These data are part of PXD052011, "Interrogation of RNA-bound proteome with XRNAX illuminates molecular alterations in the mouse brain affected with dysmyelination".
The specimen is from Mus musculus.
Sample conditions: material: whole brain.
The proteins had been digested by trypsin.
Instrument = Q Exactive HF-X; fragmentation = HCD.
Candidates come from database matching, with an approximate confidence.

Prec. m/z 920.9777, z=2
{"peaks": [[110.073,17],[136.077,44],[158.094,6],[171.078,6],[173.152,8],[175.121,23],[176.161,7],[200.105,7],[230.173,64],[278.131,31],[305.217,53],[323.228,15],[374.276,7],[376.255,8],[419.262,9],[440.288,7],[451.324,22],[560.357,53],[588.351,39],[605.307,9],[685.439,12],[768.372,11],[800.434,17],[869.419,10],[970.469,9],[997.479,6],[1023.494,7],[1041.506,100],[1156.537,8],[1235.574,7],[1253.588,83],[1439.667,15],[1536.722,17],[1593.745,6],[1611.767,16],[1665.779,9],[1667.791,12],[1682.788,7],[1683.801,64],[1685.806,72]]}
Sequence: (+304.21)-PWPDATTYGAGSASR
Chance of being right: 99%
Theoretical neutral mass: 1839.9076 Da | Share of listed intensity explained: 54% | Bonds covered: 9 of 14 | Precursor neutral mass: 1839.941 Da | Stretches of unproven order: G9-S14
Fragment ions: 1041.51 -> y11; 1253.59 -> y13; 305.22 -> cleaved tag; 560.36 -> a2; 136.08 -> immonium Y; 588.35 -> b2; 175.12 -> y1; 800.43 -> b4; 1439.67 -> y14; 768.37 -> y8; 869.42 -> y9; 970.47 -> y10; 605.31 -> y7; 1156.54 -> y12; 1235.57 -> y13-18; 374.28 -> a1; 1023.49 -> y11-18; 158.09 -> y1-17